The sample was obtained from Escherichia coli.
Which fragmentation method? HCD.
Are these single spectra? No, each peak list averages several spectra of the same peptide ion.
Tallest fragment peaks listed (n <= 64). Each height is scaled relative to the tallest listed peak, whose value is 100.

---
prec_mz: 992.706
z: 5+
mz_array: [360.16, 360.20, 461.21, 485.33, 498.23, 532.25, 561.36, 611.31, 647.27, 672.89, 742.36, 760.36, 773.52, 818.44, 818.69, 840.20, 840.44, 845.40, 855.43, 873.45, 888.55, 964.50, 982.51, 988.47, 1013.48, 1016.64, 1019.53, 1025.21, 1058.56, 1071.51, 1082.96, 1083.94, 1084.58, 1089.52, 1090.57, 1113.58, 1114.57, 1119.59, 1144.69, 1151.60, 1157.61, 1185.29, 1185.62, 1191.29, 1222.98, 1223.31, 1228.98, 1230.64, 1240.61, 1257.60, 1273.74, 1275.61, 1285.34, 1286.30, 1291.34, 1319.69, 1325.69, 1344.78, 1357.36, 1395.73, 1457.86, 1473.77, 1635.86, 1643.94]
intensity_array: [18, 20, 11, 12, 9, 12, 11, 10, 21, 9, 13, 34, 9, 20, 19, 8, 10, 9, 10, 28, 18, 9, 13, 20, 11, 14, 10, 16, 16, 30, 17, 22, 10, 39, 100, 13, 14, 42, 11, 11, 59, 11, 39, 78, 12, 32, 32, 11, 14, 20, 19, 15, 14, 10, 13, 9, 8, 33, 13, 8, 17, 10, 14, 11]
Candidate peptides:
#1 MLDTADLLDTWLTNSPVQMEDEQREALSLWLAEQKDVLSTILK, probability 99%
Share of listed intensity explained: 62%; Source protein: Uncharacterized protein YebG (yebG, P0ACY9)
Peak identities:
y28^3: 1090.57
y31^3: 1191.29
y30^3: 1157.61
y29^3: 1119.59
b10: 1089.52
b7: 760.36
y12: 1344.78
y32^3: 1228.98
b10-18: 1071.51
b8: 873.45
b6: 647.27
b11-18: 1257.60
b9: 988.47
y11: 1273.74
y8: 888.55
b3: 360.16
y13: 1457.86
y26^3: 1025.21
b11: 1275.61
y9: 1016.64
b7-18: 742.36
y25^3: 982.51
b5: 532.25
b4: 461.21
y14: 1643.94
y5: 561.36
y10: 1144.69
b8-18: 855.43
y12^2: 672.89
y7: 773.52